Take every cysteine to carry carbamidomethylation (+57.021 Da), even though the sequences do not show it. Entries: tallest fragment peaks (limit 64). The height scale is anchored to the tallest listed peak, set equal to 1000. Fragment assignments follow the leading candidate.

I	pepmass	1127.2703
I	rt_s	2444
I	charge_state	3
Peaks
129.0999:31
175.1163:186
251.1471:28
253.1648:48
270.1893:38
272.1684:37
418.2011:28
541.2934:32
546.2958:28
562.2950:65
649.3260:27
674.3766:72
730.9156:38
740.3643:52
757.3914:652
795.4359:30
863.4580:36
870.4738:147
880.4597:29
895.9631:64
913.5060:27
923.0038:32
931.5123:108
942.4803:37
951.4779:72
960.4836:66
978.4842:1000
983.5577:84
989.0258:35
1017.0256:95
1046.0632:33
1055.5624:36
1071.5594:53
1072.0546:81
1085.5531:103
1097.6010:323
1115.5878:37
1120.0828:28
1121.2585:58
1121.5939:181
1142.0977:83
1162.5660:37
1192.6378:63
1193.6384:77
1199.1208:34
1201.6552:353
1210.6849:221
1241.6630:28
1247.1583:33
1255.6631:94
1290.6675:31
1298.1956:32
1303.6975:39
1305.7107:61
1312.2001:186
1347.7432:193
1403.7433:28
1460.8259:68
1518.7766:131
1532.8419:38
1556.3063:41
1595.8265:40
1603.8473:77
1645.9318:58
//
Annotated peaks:
y1 175.1163
y3 418.2011
y4 546.2958
y6 757.3914
y7 870.4738
y8 983.5577
y9 1097.6010
y10 1210.6849
y11 1347.7432
y11^2 674.3766
y12 1460.8259
y12^2 730.9156
y13^2 795.4359
y16^2 931.5123
y17^2 989.0258
y21^2 1201.6552
b2 270.1893
b4 562.2950
b5 649.3260
b7 863.4580
b8 978.4842
b10 1162.5660
b11 1290.6675
b12 1403.7433
b13 1518.7766
b16^2 895.9631
b17^2 960.4836
b18^2 1017.0256
b19^2 1085.5531
b20^2 1142.0977
b21^2 1199.1208
b22^2 1255.6631
b23^2 1312.2001
y6-NH3 740.3643
y16-NH3^2 923.0038
b2-NH3 253.1648
b17-H2O^2 951.4779
b23-NH3^2 1303.6975
parent-H2O^3 1121.2585
parent-NH3^3 1121.5939
internal LH 251.1471
internal PSKLD 541.2934
Likeliest peptide: IRYESLTDPSKLDSGKELHINLIPNKQDR [confident, 99%]
Calculated mass: 3378.7896 Da | Mass error: -0.1 ppm | Intensity explained: 84% | Backbone bonds with an ion: 20 of 28 | Taxon: Homo sapiens | Order not shown by the fragments: I1-R2, Y3-E4, L6-T7, P9-S10, S14-K16, P24-N25, Q27-D28

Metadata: The specimen is from Homo sapiens. Recorded for this sample: clinical group: histologically normal; time: fetal; material: testis; extract: basic reversed-phase peptide fractionation; method: basic reversed-phase fractionation, LTQ Orbitrap Elite; fraction: 24. Digest: trypsin. The spectra were recorded with HCD fragmentation.